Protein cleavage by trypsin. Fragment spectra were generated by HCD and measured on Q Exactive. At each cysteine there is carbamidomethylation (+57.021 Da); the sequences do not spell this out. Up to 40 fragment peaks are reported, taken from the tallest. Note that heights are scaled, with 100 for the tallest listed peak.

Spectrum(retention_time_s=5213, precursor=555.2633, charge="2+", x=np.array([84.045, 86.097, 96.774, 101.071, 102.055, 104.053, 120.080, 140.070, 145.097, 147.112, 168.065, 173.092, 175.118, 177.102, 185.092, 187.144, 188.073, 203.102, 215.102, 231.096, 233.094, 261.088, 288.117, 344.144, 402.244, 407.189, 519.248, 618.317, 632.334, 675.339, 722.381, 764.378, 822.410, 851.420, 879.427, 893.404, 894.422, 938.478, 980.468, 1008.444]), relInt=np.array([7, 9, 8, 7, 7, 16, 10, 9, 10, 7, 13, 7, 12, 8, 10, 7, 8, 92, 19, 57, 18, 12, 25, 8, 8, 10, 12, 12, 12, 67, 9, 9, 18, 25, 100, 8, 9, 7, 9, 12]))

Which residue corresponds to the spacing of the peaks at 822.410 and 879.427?
gap=57.017; residue=glycine (G); residue mass=57.021

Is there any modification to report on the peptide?
No reportable modification.

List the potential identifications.
TEGFGSEVQR (firm)

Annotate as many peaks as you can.
y(1) = 175.118, y(3) = 402.244, y(5) = 618.317, y(6) = 675.339, y(7) = 822.410, y(8) = 879.427, b(2) = 231.096, b(3) = 288.117, a(2) = 203.102, imm(E-H2O) = 84.045, imm(Q) = 101.071, imm(E) = 102.055, imm(F) = 120.080

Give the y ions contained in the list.
y1, y3, y5, y6, y7 and y8.

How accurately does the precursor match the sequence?
Theoretical m/z = 555.2647, thus error = -2.6 ppm.